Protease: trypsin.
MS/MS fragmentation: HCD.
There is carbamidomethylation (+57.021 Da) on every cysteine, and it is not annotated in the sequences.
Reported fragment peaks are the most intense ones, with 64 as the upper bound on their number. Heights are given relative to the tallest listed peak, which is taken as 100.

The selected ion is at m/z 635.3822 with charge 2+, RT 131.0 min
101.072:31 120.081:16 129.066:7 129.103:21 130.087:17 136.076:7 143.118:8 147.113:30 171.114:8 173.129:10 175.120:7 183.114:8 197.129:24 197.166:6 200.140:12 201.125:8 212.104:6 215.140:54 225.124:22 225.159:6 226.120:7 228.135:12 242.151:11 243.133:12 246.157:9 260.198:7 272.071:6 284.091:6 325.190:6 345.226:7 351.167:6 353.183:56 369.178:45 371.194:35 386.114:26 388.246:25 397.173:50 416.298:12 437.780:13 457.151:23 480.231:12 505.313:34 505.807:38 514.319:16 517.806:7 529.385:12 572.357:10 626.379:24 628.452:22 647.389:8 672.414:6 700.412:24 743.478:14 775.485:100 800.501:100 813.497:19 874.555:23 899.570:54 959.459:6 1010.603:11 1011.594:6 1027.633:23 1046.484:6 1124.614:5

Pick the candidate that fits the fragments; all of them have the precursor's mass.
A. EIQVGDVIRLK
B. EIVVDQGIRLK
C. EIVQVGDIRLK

Best fit: A
Matched b and y ions: 12 for A, 7 for B and 8 for C.

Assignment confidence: almost certain
Assignments: 101.072 Q immonium, 129.103 y1-H2O, 130.087 y1-NH3, 147.113 y1, 200.140 QV-CO internal, 215.140 a2, 225.124 b2-H2O, 228.135 QV internal, 242.151 IQ internal, 243.133 b2, 260.198 y2, 353.183 b3-H2O, 371.194 b3, 416.298 y3, 505.313 y9-H2O++, 505.807 y9-NH3++, 514.319 y9++, 529.385 y4, 626.379 precursor-H2O++, 628.452 y5, 743.478 y6, 800.501 y7, 899.570 y8, 1010.603 y9-NH3, 1027.633 y9